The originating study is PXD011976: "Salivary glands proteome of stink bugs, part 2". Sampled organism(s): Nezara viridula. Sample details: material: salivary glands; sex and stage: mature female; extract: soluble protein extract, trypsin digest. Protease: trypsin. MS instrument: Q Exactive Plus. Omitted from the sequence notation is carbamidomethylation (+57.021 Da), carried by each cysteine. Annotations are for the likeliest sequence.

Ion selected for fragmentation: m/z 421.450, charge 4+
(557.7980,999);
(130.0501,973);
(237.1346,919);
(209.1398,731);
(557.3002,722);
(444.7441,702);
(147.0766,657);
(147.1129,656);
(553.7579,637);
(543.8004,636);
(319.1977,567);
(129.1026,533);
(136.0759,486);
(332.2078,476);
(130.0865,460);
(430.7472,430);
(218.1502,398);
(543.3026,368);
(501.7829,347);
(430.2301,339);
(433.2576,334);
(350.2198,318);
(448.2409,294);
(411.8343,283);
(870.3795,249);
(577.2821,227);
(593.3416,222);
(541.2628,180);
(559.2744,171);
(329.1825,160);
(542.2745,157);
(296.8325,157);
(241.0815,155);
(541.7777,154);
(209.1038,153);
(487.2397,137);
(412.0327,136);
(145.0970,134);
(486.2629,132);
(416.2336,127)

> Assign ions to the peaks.
y1-H2O	129.10
y1-NH3	130.09
y1	147.11
AH internal	209.10
a2	209.14
y2	218.15
b2	237.13
y3	319.20
b3-H2O	332.21
b3	350.22
y4-H2O	430.23
b4-H2O	433.26
y4	448.24
b9-H2O++	487.24
b10++	553.76
y5-H2O	559.27
y5	577.28
b6	593.34

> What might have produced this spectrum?
HVLTAAHCTDEETAK [very high, 99%]